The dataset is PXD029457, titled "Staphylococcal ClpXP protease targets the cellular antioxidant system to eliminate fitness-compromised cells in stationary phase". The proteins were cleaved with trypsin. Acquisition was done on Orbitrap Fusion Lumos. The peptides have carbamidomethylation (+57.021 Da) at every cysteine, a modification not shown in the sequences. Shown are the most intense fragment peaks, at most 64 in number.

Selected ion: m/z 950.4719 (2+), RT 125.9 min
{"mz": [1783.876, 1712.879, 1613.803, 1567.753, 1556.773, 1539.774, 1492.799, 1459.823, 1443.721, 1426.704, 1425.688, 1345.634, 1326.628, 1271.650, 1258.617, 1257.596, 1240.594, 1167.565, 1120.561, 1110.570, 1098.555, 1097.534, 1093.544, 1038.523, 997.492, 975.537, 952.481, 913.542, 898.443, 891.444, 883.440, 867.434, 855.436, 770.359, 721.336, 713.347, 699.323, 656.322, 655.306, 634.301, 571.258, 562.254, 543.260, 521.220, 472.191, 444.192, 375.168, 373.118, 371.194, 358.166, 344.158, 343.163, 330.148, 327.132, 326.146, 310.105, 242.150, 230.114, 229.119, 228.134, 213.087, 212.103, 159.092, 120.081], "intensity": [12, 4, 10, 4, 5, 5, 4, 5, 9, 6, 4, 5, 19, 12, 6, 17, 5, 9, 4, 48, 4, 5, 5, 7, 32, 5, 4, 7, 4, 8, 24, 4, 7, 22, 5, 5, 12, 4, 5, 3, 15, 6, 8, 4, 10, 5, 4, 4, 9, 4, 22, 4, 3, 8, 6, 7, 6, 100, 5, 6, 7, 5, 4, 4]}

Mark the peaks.
| m/z | ion |
|---|---|
| 212.10 | y_2-H2O |
| 213.09 | y_2-NH3 |
| 228.13 | internal VQ |
| 230.11 | y_2 |
| 326.15 | y_3-H2O |
| 327.13 | y_3-NH3 |
| 344.16 | y_3 |
| 373.12 | b_3 |
| 444.19 | a_4 |
| 472.19 | b_4 |
| 543.26 | a_5 |
| 571.26 | b_5 |
| 699.32 | b_6 |
| 770.36 | b_7 |
| 883.44 | b_8 |
| 997.49 | b_9 |
| 1093.54 | b_10-NH3 |
| 1110.57 | b_10 |
| 1240.59 | b_11-NH3 |
| 1257.60 | b_11 |
| 1326.63 | b_12-H2O |
| 1425.69 | b_13-H2O |
| 1426.70 | b_13-NH3 |
| 1443.72 | b_13 |
| 1492.80 | b_14-CH4SO |
| 1539.77 | b_14-NH3 |
| 1556.77 | b_14 |

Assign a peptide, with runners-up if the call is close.
CPDVVQALNLM[+15.9949]SVINPN (very high)

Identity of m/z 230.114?
The ion observed at m/z 230.114 is y_2. It represents the last 2 residues (PN), charge 1+.

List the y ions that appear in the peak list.
y2 and y3.

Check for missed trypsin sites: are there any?
No.

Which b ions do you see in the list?
b3, b4, b5, b6, b7, b8, b9, b10, b11, b13 and b14.